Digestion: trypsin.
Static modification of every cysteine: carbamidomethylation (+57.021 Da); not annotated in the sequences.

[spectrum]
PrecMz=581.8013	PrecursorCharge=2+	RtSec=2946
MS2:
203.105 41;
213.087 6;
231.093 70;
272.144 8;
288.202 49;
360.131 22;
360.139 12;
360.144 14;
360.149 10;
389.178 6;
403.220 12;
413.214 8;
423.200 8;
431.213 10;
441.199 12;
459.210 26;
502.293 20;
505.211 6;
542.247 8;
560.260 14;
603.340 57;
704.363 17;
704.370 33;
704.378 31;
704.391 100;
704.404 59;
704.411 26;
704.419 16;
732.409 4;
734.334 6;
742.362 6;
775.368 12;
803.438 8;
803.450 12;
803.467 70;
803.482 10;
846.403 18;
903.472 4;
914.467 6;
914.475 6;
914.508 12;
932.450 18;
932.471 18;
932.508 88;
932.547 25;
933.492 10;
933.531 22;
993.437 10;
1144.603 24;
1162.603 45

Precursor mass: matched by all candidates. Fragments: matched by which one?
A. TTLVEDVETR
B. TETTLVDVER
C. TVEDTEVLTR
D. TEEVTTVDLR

TEEVTTVDLR (D). b and y ions matched in the spectrum: 1 for A, 2 for B, 0 for C and 10 for D.

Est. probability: 99%
Peak annotations: y2 at 288.202; y4 at 502.293; y5 at 603.340; y6 at 704.391; y7 at 803.467; y8 at 932.508; b2 at 231.093; b3 at 360.139; b4 at 459.210; b5 at 560.260; y8-H2O at 914.508; b2-H2O at 213.087; b4-H2O at 441.199; b5-H2O at 542.247; b7-H2O at 742.362; a2 at 203.105; a4 at 431.213